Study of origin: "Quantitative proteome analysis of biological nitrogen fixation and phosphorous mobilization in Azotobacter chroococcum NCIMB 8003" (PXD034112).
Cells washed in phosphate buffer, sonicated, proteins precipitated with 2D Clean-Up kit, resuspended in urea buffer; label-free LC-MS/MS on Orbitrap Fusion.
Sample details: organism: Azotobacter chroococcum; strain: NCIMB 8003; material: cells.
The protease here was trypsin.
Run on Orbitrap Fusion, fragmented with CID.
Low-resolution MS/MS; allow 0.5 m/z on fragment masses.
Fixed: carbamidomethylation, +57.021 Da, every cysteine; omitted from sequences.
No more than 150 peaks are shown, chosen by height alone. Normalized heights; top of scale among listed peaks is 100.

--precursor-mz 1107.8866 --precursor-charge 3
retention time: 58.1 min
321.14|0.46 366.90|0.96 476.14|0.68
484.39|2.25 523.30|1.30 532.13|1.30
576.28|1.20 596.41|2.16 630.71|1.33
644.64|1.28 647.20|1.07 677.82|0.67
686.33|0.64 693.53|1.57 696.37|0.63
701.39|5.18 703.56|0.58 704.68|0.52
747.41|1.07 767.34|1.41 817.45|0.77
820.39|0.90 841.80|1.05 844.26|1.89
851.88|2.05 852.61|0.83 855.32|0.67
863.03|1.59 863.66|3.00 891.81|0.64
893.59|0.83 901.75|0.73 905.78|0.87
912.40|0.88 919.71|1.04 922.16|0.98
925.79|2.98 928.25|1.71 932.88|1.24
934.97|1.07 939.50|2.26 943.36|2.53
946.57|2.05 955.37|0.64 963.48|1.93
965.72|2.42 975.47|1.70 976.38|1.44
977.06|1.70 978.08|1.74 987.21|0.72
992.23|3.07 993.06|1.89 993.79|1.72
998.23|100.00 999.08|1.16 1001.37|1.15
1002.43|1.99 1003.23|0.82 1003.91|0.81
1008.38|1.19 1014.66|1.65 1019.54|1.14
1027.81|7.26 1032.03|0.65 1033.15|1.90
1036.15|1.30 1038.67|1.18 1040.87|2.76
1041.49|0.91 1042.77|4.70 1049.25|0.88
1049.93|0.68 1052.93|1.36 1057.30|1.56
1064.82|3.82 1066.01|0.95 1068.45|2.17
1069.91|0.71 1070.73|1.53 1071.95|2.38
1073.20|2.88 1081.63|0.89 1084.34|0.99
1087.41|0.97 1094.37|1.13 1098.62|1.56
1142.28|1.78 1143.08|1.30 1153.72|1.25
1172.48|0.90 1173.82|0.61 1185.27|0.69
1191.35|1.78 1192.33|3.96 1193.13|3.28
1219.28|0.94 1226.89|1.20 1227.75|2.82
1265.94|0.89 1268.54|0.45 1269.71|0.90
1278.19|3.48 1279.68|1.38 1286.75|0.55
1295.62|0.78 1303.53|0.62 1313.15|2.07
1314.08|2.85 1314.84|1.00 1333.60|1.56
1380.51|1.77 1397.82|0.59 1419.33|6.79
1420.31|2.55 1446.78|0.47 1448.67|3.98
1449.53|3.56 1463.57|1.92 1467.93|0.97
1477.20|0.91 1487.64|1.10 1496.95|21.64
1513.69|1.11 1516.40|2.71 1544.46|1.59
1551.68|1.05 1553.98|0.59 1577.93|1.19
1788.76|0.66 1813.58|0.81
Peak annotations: [(863.66, "y8"), (701.39, "y13 2+"), (1313.15, "y26 2+"), (1419.33, "y28 2+ +PD"), (946.57, "y28 3+"), (965.72, "y29 3+ +G"), (998.23, "y30 3+ +P"), (484.39, "b5"), (939.50, "b10"), (1314.08, "b27 2+")]
Assignment: SLEPGPDATAVDDEPSPAGLPVRGEPAGQTSFR with an M+1 precursor
Est. probability: 35%
Also possible: SLEPGPDATAVDDEPSPAGLPVRGEPAGQ(deam)TSFR, probability 20%
Observed mass: 3320.638 Da (M+1 peak)